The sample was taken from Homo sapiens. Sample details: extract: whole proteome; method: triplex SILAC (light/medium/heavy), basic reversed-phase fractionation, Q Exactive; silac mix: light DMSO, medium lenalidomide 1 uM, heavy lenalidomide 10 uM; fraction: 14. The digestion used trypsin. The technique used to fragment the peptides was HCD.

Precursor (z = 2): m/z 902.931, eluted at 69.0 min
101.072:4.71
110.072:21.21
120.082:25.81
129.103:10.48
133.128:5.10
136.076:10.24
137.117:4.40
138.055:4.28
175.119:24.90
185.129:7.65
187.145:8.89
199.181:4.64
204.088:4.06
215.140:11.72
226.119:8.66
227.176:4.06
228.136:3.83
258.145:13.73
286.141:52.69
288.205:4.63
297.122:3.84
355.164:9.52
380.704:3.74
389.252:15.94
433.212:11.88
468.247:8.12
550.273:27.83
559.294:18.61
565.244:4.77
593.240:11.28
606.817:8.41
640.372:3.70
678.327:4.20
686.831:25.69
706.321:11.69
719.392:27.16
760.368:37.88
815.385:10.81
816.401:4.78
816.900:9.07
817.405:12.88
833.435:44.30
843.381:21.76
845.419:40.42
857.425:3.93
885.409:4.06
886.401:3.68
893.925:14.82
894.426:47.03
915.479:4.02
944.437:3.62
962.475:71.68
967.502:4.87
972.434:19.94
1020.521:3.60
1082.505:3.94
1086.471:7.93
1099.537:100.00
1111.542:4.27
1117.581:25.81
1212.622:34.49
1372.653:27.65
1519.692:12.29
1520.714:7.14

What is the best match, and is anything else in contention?
DGLFC[+57.0215]LHENGC[+57.0215]ITLR - near certain, 99%

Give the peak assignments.
- y1 +R, 175.119
- y2 +L, 288.205
- y3 +T, 389.252
- y6 +GC[+57.0215]I, 719.392
- y7 +N, 833.435
- y8 +E, 962.475
- y9 +H, 1099.537
- y9^2, 550.273
- y10 +L, 1212.622
- y10^2, 606.817
- y11 +C[+57.0215], 1372.653
- y11^2, 686.831
- y12^2 +F, 760.368
- y13^2 +L, 816.900
- y14^2 +G, 845.419
- b3 +DGL, 286.141
- b4 +F, 433.212
- b5 +C[+57.0215], 593.240
- b6 +L, 706.321
- b7 +H, 843.381
- b8 +E, 972.434
- b9 +N, 1086.471
- y7-NH3, 816.401
- y9-NH3, 1082.505
- y11-NH3^2, 678.327
- a3, 258.145
- a5, 565.244
- a8, 944.437
- p-H2O^2, 893.925
- p-NH3^2, 894.426
- internal IT-CO, 187.145
- internal IT, 215.140
- imm(H), 110.072
- imm(F), 120.082
- y13^2+i, 817.405

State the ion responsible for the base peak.
Identity of m/z 1099.537: y9 - the last 9 residues (HENGCITLR), charge 1+.

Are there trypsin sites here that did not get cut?
None.

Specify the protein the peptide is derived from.
WD repeat-containing protein 11 (WDR11, Q9BZH6), residues 301 to 315.